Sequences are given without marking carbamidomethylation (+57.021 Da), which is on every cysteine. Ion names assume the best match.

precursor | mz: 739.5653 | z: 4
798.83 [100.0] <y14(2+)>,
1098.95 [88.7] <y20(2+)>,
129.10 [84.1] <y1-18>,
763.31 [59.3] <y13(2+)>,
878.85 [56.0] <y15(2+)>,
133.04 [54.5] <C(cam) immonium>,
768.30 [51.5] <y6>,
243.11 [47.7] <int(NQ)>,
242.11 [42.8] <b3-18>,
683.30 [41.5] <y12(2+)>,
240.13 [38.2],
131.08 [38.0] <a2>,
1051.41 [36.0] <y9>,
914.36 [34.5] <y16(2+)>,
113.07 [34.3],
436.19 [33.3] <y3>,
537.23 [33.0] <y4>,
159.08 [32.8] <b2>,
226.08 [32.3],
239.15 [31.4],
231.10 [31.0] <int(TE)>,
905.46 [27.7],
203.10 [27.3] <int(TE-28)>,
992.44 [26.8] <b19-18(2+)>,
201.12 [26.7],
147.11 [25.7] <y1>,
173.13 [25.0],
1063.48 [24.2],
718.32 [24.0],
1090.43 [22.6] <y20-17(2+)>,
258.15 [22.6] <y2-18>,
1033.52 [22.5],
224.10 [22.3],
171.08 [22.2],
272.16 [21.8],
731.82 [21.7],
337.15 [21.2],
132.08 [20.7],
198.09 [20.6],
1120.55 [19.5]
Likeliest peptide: ASTENQKPTGNACACGTRPADACTCEK
Confidence in the match: 90%
Mods: only the fixed ones | Calculated mass: 2954.2375 Da | Precursor mass error: -1.8 ppm | Protein: Copper resistance protein Crd2 (NCU05512, Q7S6S7) | Organism: Neurospora crassa | Residues the ladder does not order: A1-S2, T3-K7, P8-N11, G16-R18, P19-D21, A22-C23, C25-E26

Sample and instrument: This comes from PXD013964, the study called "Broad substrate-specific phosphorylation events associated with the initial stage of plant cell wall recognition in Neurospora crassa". Source organism: Neurospora crassa. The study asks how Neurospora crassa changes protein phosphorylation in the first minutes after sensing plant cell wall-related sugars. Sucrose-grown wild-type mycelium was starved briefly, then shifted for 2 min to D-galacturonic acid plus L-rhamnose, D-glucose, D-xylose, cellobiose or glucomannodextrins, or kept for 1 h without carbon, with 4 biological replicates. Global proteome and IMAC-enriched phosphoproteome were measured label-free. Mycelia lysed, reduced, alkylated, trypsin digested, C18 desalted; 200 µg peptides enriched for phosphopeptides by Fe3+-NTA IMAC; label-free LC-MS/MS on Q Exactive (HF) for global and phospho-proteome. Sample details: strain: FGSC 2489; genotype: wild type; medium: Vogel's salts, pre-grown on 2% sucrose; treatment: D-galacturonic acid + L-rhamnose; dose: 1 mM each; time: 2 minute. The protein sample was treated with trypsin for digestion.